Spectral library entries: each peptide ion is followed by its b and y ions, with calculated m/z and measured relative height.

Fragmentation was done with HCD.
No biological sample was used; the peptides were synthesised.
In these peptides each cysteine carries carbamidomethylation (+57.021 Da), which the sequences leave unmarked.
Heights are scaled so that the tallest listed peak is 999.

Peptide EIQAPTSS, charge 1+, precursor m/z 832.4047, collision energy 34
193.082 70 y2
243.134 120 b2
294.130 120 y3
371.193 460 b3
391.182 999 y4
442.230 120 b4
462.219 260 y5

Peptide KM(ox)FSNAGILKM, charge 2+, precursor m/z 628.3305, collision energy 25
150.058 21 y1
276.138 63 b2
278.153 452 y2
376.673 32 b7^2
391.237 179 y3
423.206 32 b3
433.215 63 b8^2
489.758 32 b9^2
553.805 63 b10^2
561.343 42 y5
564.283 95 y10^2
624.281 42 b5
632.380 32 y6
695.318 32 b6
746.423 42 y7
752.340 179 b7
833.455 95 y8
865.424 578 b8
978.508 999 b9
980.523 315 y9
1106.603 32 b10
1127.559 389 y10

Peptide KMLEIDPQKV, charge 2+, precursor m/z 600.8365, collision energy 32
118.086 14 y1
246.181 569 y2
260.143 125 b2
373.227 125 b3
374.240 69 y3
471.293 957 y4
502.269 153 b4
542.297 28 b9^2
586.320 125 y5
615.353 222 b5
699.404 125 y6
730.380 999 b6
827.433 42 b7
828.446 153 y7
941.530 361 y8
955.492 430 b8
1072.571 208 y9

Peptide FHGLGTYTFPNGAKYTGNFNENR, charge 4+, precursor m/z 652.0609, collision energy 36
175.119 180 y1
285.135 470 b2
289.162 340 y2
340.162 280 y5^2
342.156 290 b3
418.204 240 y3
455.240 180 b4
512.262 160 b5
527.918 120 y14^3
532.247 440 y4
613.309 440 b6
621.797 200 y10^2
679.316 300 y5
685.826 200 y12^2
742.847 350 y13^2
774.370 90 y21^3
776.373 310 b7
791.374 999 y14^2
793.359 130 y6
850.380 559 y7
864.908 120 y15^2
877.420 270 b8
878.428 160 b16^2
951.428 919 y8
1024.489 100 b9
1114.491 909 y9
1242.586 240 y10
1370.645 110 y12

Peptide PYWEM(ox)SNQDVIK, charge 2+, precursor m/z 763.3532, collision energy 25
147.113 380 y1
260.197 470 y2
261.123 999 b2
359.265 190 y3
447.203 330 b3
474.292 130 y4
475.734 20 y8^2
576.245 340 b4
602.351 60 y5
633.295 450 y10^2
714.827 220 y11^2
716.394 130 y6
723.281 130 b5
803.426 320 y7
810.313 40 b6
924.356 40 b7
950.461 340 y8
1052.414 40 b8
1079.504 380 y9
1167.441 150 b9
1265.583 500 y10
1379.594 70 b11
1428.646 50 y11